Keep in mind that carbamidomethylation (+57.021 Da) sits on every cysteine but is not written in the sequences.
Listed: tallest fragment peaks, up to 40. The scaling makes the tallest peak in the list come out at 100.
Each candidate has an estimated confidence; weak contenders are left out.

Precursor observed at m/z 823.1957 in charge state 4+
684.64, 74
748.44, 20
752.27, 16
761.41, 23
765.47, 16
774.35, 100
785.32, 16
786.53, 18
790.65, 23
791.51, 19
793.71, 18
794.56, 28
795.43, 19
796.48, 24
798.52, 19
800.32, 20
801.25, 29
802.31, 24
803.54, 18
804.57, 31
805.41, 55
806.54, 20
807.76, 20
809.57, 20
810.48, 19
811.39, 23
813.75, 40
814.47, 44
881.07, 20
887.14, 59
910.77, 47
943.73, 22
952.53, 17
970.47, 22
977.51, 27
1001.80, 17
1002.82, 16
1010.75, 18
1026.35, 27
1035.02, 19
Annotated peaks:
mz,ion
1026.35,y20++
684.64,y20+++
774.35,y23+++
887.14,y27+++
910.77,y28+++
800.32,b9
952.53,y9-H2O or b11-H2O
970.47,y9 or b11
977.51,y19++ or y30+++
Likeliest peptide: STATTVAPAGIPATPGPVNPPPPEVSNPSKPGRK [0.90]
Modified residues: none; Molecular formula: C145H237N41O46; Theoretical neutral mass: 3288.7466 Da; Error: +2.1 ppm; Cleavages seen: 5 of 33; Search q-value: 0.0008; Order not fixed by the main ion series: S1-V6, P8-A9, G10-I11, P12-T14, P15-K34

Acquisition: Recorded for this sample: run type: standard; material: synthetic tryptic peptide pool. The mass spectrometer used was Orbitrap Fusion ETD, with CID as the fragmentation method. Low-resolution MS/MS; allow 0.5 m/z on fragment masses. Origin: chemical peptide synthesis.